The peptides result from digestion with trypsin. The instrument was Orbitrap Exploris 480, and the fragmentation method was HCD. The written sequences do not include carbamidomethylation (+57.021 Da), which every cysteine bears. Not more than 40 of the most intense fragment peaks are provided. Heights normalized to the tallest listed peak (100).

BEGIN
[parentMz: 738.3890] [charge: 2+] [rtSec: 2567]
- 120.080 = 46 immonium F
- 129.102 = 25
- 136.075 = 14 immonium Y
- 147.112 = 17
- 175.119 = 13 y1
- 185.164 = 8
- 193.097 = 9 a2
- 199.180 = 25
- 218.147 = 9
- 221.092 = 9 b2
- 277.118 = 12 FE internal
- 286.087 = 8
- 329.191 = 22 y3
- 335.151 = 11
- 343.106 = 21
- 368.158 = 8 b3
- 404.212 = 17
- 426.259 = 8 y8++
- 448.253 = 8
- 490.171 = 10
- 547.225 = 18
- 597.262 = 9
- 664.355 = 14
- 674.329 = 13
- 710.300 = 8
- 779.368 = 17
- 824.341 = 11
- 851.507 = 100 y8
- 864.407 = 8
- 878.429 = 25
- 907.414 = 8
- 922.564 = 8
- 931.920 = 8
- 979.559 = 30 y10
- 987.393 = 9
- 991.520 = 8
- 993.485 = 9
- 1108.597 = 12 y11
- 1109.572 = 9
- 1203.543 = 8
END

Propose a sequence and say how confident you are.
GYFEGAPVVQVPGR
Conf.: 99%
Competing matches: none

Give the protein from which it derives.
ATP-dependent RNA helicase DHX34 (smgl-2, U4PRA5), residues 303 to 316.

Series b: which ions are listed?
b2 and b3.

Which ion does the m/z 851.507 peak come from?
m/z 851.507, ion y8, the last 8 residues (PVVQVPGR), charge 1+.